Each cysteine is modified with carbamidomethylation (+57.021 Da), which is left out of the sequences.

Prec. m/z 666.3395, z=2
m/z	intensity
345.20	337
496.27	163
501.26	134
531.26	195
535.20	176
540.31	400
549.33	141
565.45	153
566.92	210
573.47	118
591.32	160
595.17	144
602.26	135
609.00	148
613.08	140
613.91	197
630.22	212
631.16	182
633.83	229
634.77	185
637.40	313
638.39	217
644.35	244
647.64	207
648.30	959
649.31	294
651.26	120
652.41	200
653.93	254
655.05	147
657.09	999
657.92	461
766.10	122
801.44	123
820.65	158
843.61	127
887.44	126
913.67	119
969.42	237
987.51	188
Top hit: SDIEENLSVTPK
Conf.: 0.75
Alternatives: none found
Precursor neutral mass: 1330.664 Da
Peaks accounted for:
657.09,precursor-H2O++
345.20,y3
644.35,y6
969.42,b9-H2O
531.26,y5
987.51,b9
565.45,y10++
887.44,y8
801.44,b7

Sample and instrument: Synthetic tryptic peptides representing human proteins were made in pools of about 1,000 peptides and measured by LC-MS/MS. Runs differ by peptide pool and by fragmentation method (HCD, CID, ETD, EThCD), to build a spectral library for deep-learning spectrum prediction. Recorded for this sample: run type: standard; material: synthetic tryptic peptide pool. Instrument: Orbitrap Fusion ETD, CID. Fragment tolerance: 0.5 m/z. No biological sample was used; the peptides were synthesised.